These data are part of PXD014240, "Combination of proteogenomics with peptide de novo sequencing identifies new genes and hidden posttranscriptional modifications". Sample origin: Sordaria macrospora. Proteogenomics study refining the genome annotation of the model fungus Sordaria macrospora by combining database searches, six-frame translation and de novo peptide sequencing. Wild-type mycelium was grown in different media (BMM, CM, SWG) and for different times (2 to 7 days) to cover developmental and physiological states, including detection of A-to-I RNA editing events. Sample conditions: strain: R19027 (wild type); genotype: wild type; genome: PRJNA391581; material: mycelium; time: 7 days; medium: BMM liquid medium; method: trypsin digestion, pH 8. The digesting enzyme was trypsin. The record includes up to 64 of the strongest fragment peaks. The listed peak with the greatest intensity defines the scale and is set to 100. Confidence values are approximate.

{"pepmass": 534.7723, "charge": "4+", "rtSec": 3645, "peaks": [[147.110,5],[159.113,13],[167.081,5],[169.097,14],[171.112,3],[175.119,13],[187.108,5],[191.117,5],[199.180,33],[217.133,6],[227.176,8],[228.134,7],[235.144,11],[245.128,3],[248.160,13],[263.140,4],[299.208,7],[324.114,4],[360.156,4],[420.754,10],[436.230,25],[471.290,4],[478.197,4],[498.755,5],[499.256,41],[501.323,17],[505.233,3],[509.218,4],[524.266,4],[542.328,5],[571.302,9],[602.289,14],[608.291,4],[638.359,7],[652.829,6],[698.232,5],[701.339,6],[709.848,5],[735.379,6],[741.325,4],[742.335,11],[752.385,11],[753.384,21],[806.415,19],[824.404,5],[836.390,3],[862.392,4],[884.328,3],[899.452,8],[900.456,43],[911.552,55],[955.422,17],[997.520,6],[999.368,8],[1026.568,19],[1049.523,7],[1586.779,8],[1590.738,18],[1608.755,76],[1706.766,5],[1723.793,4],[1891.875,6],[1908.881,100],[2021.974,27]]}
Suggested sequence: LLSVDPANYDDAPLEGIRR plus a sodium ion in place of a proton (+21.982 Da), site not determined
Confidence: very likely
Protein's organism: Sordaria macrospora
Identified fragments: y1 at 175.119, a2 at 199.180, b2 at 227.176, int(SVD[Cation:Na]) at 324.114, y7^2 at 420.754, y4 at 501.323, y10^2 at 571.302, y16^3 at 608.291, y11^2 at 652.829, y12-17^2 at 701.339, y12^2 at 709.848, y15^2 at 862.392, y8 at 911.552, y9 at 1026.568, y14 at 1586.779, y15-17 at 1706.766, y15 at 1723.793, y17-18 at 1891.875